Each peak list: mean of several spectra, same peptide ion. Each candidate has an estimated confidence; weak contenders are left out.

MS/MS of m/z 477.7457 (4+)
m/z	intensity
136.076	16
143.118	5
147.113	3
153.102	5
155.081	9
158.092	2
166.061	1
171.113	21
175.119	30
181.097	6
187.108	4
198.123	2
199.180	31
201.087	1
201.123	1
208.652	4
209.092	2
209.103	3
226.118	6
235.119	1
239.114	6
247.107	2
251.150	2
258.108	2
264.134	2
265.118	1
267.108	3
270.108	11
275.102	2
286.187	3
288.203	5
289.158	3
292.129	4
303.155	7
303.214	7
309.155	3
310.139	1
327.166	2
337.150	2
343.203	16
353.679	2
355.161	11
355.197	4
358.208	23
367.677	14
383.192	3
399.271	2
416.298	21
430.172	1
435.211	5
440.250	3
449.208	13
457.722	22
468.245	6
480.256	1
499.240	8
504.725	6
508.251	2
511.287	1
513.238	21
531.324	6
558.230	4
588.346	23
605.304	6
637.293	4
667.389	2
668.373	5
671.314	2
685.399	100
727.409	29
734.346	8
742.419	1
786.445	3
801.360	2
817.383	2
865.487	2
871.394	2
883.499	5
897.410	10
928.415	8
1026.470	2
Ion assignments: 136.08 [immonium Y], 155.08 [b2], 158.09 [y1-17], 175.12 [y1], 198.12 [a3], 201.09 [int AE], 208.65 [y3^2+], 226.12 [b3], 239.11 [int HE-28], 251.15 [int IH], 258.11 [int GAE], 264.13 [int YQ-28], 267.11 [int HE], 270.11 [int PGD], 286.19 [y2-17], 292.13 [int YQ], 303.16 [b6^2+], 303.21 [y2], 327.17 [a4], 337.15 [b4-18], 343.20 [y6^2+], 355.16 [b4], 367.68 [b7^2+], 383.19 [int PGDI], 399.27 [y3-17], 416.30 [y3], 430.17 [int HEY], 440.25 [a5], 449.21 [b8^2+], 468.25 [b5], 504.73 [b9-17^2+], 511.29 [int PGDIK], 513.24 [b9^2+], 531.32 [y4], 558.23 [int HEYQ], 588.35 [y5], 605.30 [b6], 667.39 [y6-18], 668.37 [y6-17], 685.40 [y6], 734.35 [b7], 786.45 [y7], 865.49 [y8-18], 883.50 [y8], 897.41 [b8]
Suggested sequence: PGAEIHEYQPTPGDIKR [0.99]
Mods: none | Explained intensity: 65% | Order taken from the database: P1-G2

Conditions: Origin (species): Escherichia coli. Fragmentation: HCD.